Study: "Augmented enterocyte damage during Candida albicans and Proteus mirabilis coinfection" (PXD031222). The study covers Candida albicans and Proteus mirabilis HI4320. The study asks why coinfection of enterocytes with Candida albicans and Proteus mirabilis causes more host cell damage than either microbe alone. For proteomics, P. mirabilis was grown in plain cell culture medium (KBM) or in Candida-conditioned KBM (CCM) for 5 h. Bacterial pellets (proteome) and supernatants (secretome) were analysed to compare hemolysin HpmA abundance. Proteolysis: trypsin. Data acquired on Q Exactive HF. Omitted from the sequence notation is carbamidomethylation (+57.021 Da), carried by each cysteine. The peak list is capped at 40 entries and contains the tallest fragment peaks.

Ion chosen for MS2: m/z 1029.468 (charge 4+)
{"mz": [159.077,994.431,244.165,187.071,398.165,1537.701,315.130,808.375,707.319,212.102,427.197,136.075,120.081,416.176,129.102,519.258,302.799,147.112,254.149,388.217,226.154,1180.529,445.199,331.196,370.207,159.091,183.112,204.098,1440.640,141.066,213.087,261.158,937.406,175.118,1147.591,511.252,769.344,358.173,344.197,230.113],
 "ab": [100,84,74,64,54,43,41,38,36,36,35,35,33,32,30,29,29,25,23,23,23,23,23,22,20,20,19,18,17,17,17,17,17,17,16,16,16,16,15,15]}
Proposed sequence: DAQTIDDIMGEHTDTFLLHYNFPPYSVGETGMMGSPK
Confidence in the match: 0.90
PTMs: none | Formula: C181H268N44O60S3 | Theoretical neutral mass: 4113.8435 Da | Matched intensity: 80% | Backbone bonds with an ion: 15 of 36 | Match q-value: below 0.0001 | Protein match: Polyribonucleotide nucleotidyltransferase (pnp, B4F2C3) | Organism: Proteus mirabilis | Observed mass: 4113.843 Da | Stretches of unproven order: D1-A2, I5-F22, P24-Y25, S26-V27, G31-M32
Peak labels: 159.077 -> a2 | 994.431 -> y10 | 244.165 -> y2 | 187.071 -> b2 | 398.165 -> b4-H2O | 1537.701 -> y15 | 315.130 -> b3 | 808.375 -> y8 | 707.319 -> y7 | 212.102 -> internal QT-H2O | 136.075 -> Imm-Y | 120.081 -> Imm-F | 416.176 -> b4 | 129.102 -> y1-H2O | 519.258 -> y5 | 147.112 -> y1 | 388.217 -> y4 | 226.154 -> y2-H2O | 1180.529 -> y12 | 331.196 -> y3 | 370.207 -> y4-H2O | 1440.640 -> y14 | 261.158 -> internal FL | 937.406 -> y9 | 511.252 -> b5-H2O | 769.344 -> y15 2+ | 358.173 -> internal PPY | 230.113 -> internal QT